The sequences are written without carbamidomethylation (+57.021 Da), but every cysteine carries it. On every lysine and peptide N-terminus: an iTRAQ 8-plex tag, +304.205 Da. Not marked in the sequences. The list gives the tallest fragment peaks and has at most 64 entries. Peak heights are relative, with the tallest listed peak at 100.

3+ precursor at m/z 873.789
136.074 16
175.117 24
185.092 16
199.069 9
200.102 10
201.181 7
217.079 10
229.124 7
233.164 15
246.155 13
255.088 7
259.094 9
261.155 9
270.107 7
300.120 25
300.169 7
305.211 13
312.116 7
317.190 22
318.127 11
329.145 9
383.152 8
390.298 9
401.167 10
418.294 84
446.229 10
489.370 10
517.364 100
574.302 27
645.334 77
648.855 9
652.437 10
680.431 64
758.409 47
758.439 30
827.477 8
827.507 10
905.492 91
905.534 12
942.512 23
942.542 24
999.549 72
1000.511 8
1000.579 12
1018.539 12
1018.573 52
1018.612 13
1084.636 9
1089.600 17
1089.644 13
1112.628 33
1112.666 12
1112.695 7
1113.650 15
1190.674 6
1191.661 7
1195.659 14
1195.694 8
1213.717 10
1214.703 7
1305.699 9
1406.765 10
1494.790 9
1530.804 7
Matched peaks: b2+ 517.364; y8+ 905.492; b1+ 418.294; y6+ 645.334; b6+ 999.549; b3+ 680.431; y9+ 1018.573; y7+ 758.409; b7+ 1112.628; y5+ 574.302; internal-TTD-H2O 300.120; y1+ 175.117; b5+ 942.512; y3+ 317.190; y10+ 1089.600; immonium Y 136.074; b8-H2O+ 1195.659; y2+ 246.155; intact tag 305.211; internal-TTD 318.127; a3+ 652.437; internal-AQ 200.102; y4+ 446.229; a2+ 489.370; b4+ 827.507; a7+ 1084.636; internal-AQE 329.145; a1+ 390.298; y12+ 1305.699; y3-NH3+ 300.169; b11+ 1530.804; y11+ 1190.674
First choice: LVYFDGLTTDTALFIAQEAAR
Confidence: 0.99
Mods: only the fixed ones
Formula: C113[13C]7H187N28[15N]O36
Intensity explained: 73%
Cleavages seen: 19 of 20
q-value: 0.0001
Precursor neutral mass: 2618.345 Da
Order not fixed by the main ion series: none

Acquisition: The origin of the sample is Arachis hypogaea. Sample details: run type: fraction series; material: shell; extract: high-pH reversed-phase peptide fraction; itraq channels: mixed treatment conditions. Protease: trypsin. Tandem mass spectra were obtained on TripleTOF 5600.